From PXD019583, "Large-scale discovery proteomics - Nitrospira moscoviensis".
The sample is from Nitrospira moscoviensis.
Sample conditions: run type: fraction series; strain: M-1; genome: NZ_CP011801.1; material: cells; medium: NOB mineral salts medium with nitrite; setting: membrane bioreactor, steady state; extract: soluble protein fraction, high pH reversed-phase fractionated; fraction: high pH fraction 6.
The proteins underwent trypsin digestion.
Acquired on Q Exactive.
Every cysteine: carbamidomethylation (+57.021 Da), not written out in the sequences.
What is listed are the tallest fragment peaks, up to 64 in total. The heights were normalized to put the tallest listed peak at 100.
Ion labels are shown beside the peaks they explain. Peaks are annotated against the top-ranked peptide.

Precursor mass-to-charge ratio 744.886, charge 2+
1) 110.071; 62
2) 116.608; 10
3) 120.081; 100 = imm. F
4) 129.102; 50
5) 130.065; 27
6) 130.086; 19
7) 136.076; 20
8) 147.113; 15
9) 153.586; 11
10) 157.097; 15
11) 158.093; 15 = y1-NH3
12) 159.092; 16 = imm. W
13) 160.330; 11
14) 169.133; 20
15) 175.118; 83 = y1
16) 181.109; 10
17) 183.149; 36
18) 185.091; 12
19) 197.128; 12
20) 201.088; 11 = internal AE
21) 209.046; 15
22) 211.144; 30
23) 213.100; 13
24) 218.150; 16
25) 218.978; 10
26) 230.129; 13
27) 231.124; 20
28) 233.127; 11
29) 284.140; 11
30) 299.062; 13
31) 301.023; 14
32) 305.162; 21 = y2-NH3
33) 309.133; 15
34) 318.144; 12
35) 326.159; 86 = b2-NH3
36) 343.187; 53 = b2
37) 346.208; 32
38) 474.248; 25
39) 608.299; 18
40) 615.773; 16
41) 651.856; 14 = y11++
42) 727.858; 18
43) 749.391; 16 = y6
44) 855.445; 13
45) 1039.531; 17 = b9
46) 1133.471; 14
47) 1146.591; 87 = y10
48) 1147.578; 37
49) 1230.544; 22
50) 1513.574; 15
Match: WRPNSVVAEQFR (confidence 0.90)
Molecular formula: C67H101N21O18
Share of listed intensity explained: 41%
Bond coverage: 5 of 11
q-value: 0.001
Source protein: non-specific protein-tyrosine kinase (NITMOv2_3413, A0A0K2GFR4)
Residues: 584-595